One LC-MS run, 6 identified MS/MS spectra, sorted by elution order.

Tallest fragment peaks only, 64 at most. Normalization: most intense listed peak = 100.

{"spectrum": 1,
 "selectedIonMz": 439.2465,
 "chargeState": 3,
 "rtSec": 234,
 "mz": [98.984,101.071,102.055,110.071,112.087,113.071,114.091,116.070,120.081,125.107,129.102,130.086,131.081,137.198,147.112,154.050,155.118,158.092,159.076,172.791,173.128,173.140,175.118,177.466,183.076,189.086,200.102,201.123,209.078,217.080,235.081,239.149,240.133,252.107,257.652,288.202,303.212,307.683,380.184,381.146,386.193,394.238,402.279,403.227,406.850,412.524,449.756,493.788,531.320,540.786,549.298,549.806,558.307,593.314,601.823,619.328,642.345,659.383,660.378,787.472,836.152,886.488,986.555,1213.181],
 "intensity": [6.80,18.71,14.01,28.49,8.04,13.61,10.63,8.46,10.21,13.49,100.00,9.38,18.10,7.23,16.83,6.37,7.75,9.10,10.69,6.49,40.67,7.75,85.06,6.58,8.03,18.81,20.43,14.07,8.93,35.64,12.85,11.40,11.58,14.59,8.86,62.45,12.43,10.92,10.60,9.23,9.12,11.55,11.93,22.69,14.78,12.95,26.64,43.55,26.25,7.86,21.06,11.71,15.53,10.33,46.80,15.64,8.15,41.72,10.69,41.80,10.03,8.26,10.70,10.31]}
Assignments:
- Q immonium, 101.071
- E immonium, 102.055
- R-NH3 immonium, 112.087
- y1-NH3, 158.092
- a2, 173.128
- y1, 175.118
- internal-SE-CO, 189.086
- internal-AQ, 200.102
- b2, 201.123
- internal-SE, 217.080
- y4-NH3^2, 257.652
- y2, 303.212
- y6^2, 394.238
- y3, 402.279
- y7-NH3^2, 449.756
- y8^2, 493.788
- y4, 531.320
- y9-H2O^2, 549.298
- y9^2, 558.307
- y10-NH3^2, 593.314
- y10^2, 601.823
- y5-NH3, 642.345
- y5, 659.383
- y6, 787.472
- y8, 986.555
Sequences that fit:
#1 LSEAQKQEVKR [0.99]

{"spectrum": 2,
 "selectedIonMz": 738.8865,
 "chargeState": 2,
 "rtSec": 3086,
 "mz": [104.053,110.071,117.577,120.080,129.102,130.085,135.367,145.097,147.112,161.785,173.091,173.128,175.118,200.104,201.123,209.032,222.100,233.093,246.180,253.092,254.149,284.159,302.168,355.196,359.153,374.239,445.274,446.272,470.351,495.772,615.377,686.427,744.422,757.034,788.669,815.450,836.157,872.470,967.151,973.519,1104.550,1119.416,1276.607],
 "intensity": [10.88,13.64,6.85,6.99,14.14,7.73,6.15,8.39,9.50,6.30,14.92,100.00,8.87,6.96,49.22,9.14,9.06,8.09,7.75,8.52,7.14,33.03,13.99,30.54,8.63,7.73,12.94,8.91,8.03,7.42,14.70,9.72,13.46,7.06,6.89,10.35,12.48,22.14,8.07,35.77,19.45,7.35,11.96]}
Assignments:
- M immonium, 104.053
- y1-H2O, 129.102
- y1-NH3, 130.085
- internal-TA-CO, 145.097
- y1, 147.112
- internal-TA, 173.091
- a2, 173.128
- b2, 201.123
- internal-MT, 233.093
- y2, 246.180
- b3-H2O, 284.159
- b3, 302.168
- b4-H2O, 355.196
- internal-TGAE, 359.153
- y3, 374.239
- y4, 445.274
- y6, 615.377
- y7, 744.422
- y8, 815.450
- y9, 872.470
- y10, 973.519
- y11, 1104.550
Sequences that fit:
#1 TVTAMTGAEGLAQVK [0.99]

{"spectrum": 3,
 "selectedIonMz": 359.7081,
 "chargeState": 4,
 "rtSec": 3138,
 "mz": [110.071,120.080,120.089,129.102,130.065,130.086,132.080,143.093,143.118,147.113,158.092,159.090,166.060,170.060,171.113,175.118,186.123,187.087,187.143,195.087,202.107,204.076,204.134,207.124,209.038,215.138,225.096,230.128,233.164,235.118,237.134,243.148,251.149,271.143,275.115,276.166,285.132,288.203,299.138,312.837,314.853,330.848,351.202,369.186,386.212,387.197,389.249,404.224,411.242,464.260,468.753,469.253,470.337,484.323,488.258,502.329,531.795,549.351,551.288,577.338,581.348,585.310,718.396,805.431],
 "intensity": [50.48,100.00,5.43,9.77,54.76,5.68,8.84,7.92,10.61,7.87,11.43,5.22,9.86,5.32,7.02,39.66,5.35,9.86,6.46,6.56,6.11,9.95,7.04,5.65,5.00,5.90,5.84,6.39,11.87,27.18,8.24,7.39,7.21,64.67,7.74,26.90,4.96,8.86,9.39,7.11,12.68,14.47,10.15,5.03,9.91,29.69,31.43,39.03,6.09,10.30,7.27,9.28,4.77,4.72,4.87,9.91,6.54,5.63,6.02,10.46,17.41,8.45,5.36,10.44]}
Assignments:
- H immonium, 110.071
- F immonium, 120.080
- y1-NH3, 158.092
- y1, 175.118
- a2, 233.164
- b2-H2O, 243.148
- y6-NH3^2, 351.202
- y3, 411.242
- y10^2, 531.795
- y5, 581.348
- y6, 718.396
- y7, 805.431
Sequences that fit:
#1 FLLGSISHGIVHR [0.99]
Likely interfering peptide: VHGLGLLTLR, 3+, precursor 360.23. Ions: b2 237.134, y2 288.203, y3 389.249, b5 464.260, y4 502.329, b6 577.338

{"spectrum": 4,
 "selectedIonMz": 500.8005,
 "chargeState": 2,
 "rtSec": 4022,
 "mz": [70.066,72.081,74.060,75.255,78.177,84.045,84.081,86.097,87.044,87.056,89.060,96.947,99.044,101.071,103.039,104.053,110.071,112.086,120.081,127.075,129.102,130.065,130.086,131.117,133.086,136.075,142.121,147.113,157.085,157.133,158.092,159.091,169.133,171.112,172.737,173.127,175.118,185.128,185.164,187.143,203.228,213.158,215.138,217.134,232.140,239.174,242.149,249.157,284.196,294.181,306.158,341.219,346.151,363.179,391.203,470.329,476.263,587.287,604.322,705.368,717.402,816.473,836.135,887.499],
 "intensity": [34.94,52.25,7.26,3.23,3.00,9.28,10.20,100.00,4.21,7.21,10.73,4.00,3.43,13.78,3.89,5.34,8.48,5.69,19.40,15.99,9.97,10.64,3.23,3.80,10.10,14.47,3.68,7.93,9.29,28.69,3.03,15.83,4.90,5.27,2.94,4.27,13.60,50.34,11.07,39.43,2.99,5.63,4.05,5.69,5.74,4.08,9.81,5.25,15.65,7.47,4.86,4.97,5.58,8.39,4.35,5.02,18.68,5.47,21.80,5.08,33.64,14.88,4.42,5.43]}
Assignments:
- V immonium, 72.081
- Q-NH3 immonium, 84.045
- L/I immonium, 86.097
- Q immonium, 101.071
- M immonium, 104.053
- R-NH3 immonium, 112.086
- a2, 157.133
- y1-NH3, 158.092
- internal-AV, 171.112
- y1, 175.118
- b2, 185.128
- internal-VL-CO, 185.164
- internal-VL, 213.158
- y2, 232.140
- internal-LQ, 242.149
- b3, 284.196
- internal-VLQ, 341.219
- y3-NH3, 346.151
- y3, 363.179
- y4, 476.263
- y5, 604.322
- y6, 717.402
- y7, 816.473
Sequences that fit:
#1 LAVLQLMGR [0.99]

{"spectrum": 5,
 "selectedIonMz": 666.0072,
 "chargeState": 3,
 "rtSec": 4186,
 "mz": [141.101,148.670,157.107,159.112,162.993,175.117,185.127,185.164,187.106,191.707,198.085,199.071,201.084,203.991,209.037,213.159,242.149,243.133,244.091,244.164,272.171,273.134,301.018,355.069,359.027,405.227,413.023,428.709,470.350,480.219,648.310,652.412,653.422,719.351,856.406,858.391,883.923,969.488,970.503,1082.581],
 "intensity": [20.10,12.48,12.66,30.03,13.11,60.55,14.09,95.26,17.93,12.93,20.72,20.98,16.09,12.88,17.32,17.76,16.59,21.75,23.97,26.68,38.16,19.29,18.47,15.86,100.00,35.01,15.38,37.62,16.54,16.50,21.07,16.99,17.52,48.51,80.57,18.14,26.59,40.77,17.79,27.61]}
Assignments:
- y1-H2O, 157.107
- y1, 175.117
- a2, 185.164
- b2, 213.159
- internal-IQ, 242.149
- internal-EL, 243.133
- internal-QD, 244.091
- y3, 405.227
- y7^2, 428.709
- y5, 648.310
- y6, 719.351
- y7, 856.406
- y15-NH3^2, 883.923
- y8, 969.488
- y9, 1082.581
Sequences that fit:
#1 VIQDSELELIHAQDVMR [0.99]

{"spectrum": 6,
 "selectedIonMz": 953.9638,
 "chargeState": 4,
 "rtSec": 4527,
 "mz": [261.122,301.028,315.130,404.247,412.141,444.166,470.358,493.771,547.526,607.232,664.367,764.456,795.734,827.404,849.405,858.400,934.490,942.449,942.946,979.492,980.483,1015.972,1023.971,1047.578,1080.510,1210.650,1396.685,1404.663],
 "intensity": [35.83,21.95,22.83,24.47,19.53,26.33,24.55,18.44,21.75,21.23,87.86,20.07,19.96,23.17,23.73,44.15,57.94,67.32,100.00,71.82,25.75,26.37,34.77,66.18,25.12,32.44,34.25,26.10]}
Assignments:
- internal-YP, 261.122
- internal-GEQ, 315.130
- y4, 404.247
- internal-GEQE, 444.166
- y6, 664.367
- b16^2, 827.404
- y23^3, 849.405
- y16^2, 858.400
- b10, 934.490
- y18^2, 942.449
- y18^2+i, 942.946
- y9, 979.492
- y19^2, 1023.971
- b11, 1047.578
- y20^2, 1080.510
- b12, 1210.650
- b14, 1396.685
Sequences that fit:
#1 KVIFSSSGGAIYGEQEIYPAPESHATNPMSPYGISK [0.90]

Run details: Organism(s): Nitrospira moscoviensis. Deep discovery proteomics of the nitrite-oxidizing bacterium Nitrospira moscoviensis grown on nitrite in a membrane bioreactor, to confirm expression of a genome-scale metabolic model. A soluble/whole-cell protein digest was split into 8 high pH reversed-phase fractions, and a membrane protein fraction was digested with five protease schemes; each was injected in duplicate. Sample details: run type: fraction series; strain: M-1; genome: NZ_CP011801.1; material: cells; medium: NOB mineral salts medium with nitrite; setting: membrane bioreactor, steady state; extract: soluble protein fraction, high pH reversed-phase fractionated; fraction: high pH fraction 8. The peptides result from digestion with trypsin. The spectra were recorded on Q Exactive.